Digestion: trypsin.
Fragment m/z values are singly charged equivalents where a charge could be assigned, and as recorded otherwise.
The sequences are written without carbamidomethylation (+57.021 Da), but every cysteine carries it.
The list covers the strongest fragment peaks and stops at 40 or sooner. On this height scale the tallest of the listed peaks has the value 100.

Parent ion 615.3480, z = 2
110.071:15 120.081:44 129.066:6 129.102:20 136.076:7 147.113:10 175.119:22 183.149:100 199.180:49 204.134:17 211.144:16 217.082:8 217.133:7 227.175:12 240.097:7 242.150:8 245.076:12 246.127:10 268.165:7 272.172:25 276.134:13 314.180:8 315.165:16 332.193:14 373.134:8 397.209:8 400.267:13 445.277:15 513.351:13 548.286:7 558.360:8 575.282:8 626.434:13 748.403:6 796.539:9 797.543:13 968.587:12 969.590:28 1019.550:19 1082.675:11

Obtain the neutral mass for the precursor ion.
1228.681 Da, which is the difference m/z − 1.00728 multiplied by 2.

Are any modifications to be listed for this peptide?
No.

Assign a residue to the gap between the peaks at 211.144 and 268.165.
The peaks are 57.021 apart, matching glycine (G) with residue mass 57.021.

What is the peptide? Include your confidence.
1. PIGEFQLLQGK, probability 99%

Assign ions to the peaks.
{"120.081": "imm. F", "129.102": "y(1)-H2O", "147.113": "y(1)", "183.149": "a(2)", "199.180": "internal LL-CO", "204.134": "y(2)", "211.144": "b(2)", "227.175": "internal LL", "242.150": "internal QL", "268.165": "b(3)", "276.134": "internal FQ", "314.180": "y(3)-H2O", "315.165": "y(3)-NH3", "332.193": "y(3)", "397.209": "b(4)", "445.277": "y(4)", "558.360": "y(5)", "1019.550": "y(9)"}